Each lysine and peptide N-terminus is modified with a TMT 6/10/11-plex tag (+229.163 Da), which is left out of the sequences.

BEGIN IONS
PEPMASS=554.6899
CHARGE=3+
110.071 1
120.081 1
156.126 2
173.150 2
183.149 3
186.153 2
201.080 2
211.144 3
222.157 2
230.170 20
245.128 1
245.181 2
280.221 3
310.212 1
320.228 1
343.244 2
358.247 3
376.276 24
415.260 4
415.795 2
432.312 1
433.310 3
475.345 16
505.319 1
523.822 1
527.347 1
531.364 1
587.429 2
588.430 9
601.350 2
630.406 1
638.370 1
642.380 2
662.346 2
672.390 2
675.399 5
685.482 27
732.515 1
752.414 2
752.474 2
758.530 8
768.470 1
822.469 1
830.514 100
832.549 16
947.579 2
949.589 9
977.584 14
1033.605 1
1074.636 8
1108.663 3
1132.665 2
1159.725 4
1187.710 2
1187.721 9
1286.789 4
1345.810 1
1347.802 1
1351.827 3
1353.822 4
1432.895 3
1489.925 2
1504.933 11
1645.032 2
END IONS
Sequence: KQDFPLVK - 0.99
PTMs: only the fixed ones
Formula: C70[13C]12H135N14[15N]3O18
Monoisotopic mass: 1661.0485 Da
Matched intensity: 74%
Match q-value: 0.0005
Measured neutral mass: 1661.048 Da
Peak assignments: 120.08 -> F immonium; 183.15 -> internal PL-CO; 211.14 -> internal PL; 230.17 -> cleaved tag; 245.13 -> internal FP; 310.21 -> internal PLV; 343.24 -> y4^2+; 358.25 -> b2^2+; 376.28 -> y1; 475.35 -> y2; 587.43 -> b1; 588.43 -> y3; 685.48 -> y4; 830.51 -> b3; 832.55 -> y5; 947.58 -> y6; 949.59 -> a4; 977.58 -> b4; 1074.64 -> b5; 1159.73 -> a6; 1187.72 -> b6; 1286.79 -> b7

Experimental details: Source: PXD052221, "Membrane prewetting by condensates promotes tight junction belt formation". Derived from Canis lupus familiaris. Experimental condition: strain: MDCK-II. Digestion enzyme: trypsin. Data acquired on Orbitrap Fusion Lumos.